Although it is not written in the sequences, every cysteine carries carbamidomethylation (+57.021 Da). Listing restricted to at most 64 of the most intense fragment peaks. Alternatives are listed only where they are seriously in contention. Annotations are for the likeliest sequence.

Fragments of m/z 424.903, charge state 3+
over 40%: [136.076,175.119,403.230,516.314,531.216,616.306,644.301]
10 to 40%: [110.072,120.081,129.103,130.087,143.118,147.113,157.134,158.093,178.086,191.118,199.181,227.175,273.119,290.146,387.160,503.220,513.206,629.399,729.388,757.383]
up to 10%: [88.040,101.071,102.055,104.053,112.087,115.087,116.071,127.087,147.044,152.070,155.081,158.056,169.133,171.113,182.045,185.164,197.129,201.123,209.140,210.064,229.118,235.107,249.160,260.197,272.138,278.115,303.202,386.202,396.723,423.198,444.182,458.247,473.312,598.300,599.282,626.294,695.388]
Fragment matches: 175.12 y1 +R, 290.15 y2 +D, 403.23 y3 +I, 516.31 y4 +I, 629.40 y5 +L, 272.14 b2 +RD, 387.16 b3 +D, 444.18 b4 +G, 531.22 b5 +S, 644.30 b6 +L, 757.38 b7 +L, 158.09 y1-NH3, 273.12 y2-NH3, 386.20 y3-NH3, 513.21 b5-H2O, 626.29 b6-H2O, 503.22 a5, 616.31 a6, 729.39 a7, 199.18 int(LL-CO), 201.12 int(SL), 227.18 int(LL), 229.12 int(ID), 88.04 D immonium, 112.09 R-NH3 immonium
Candidate: RDDGSLLIIDR (prob. 0.99)
Molecular formula: C53H93N17O19 | Monoisotopic mass: 1271.6834 Da | Intensity explained: 67% | Cleavages seen: 9 of 10 | Protein: long-chain-fatty-acid--CoA ligase (acs-4, Q20121)

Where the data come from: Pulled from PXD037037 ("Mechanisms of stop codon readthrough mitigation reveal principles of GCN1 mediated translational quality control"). Species listed for the study: Caenorhabditis elegans and Homo sapiens. Protease for the digest: trypsin. Tandem mass spectra were obtained on Q Exactive HF by means of HCD fragmentation.